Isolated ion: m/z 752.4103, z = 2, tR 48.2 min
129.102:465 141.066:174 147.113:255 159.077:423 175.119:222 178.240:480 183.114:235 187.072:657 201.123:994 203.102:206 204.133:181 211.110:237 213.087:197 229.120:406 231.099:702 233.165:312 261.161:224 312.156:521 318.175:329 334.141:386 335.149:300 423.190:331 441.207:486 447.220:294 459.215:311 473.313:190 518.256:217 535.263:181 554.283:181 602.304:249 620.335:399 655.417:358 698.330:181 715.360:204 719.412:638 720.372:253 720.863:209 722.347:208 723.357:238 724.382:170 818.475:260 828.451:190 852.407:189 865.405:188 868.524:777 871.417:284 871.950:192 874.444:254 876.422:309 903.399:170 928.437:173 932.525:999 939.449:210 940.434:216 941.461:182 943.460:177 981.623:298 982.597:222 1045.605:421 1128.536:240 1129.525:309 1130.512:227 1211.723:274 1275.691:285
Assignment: EVTEINVVM(+15.99)AALAK [0.99]
Molecular formula: C65H114N16O22S | Calculated mass: 1502.8014 Da | Backbone bonds with an ion: 8 of 13 | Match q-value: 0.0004 | Protein: Uncharacterized protein (I4F81_003210, A0ACC3BSY8) | Position in protein: 88-101
Peak assignments:
129.102 y1-H2O
147.113 y1
201.123 a2
211.110 b2-H2O
229.120 b2
312.156 b3-H2O
459.215 b4
473.313 y5
554.283 b5-H2O
620.335 y6
655.417 y7-CH4SO
719.412 y7
818.475 y8
868.524 y9-CH4SO
932.525 y9
1045.605 y10
1275.691 y12

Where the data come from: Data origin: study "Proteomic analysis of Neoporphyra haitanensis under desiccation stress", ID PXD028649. In terms of species, the sample is from Pyropia haitanensis. Experimental condition: material: thalli; treatment: hydrated (control). Digested with trypsin. Peptides were fragmented with HCD and the spectra were recorded on Orbitrap Fusion Lumos.